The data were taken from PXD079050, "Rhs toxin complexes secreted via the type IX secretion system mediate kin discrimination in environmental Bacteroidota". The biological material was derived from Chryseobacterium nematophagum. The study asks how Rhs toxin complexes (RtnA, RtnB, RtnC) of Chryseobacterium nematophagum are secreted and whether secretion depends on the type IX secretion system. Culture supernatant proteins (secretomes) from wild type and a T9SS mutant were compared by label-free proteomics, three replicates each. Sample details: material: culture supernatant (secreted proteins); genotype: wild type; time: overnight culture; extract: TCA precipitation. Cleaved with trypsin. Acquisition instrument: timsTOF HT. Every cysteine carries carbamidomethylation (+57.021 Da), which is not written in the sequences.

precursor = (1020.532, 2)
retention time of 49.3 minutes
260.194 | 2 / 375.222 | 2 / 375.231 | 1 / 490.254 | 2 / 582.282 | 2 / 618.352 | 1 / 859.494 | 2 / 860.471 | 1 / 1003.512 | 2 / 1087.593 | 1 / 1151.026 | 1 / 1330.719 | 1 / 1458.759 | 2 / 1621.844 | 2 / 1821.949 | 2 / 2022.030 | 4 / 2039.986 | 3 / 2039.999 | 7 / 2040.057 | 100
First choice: AFSLYELELDQIKN[Deamidated]DLK
Confidence: fairly high
Modified residues: deamidation on N14 | Calculated monoisotopic mass: 2039.0463 Da | Intensity explained: 85% | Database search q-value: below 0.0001 | Measured neutral mass: 2039.049 Da
Fragment annotation:
m/z 260.194: y(2)
m/z 375.222: y(3)
m/z 490.254: y(4)
m/z 582.282: b(5)
m/z 618.352: y(5)
m/z 859.494: y(7)
m/z 1087.593: y(9)
m/z 1458.759: y(12)
m/z 1621.844: y(13)
m/z 1821.949: y(15)
m/z 2040.057: prec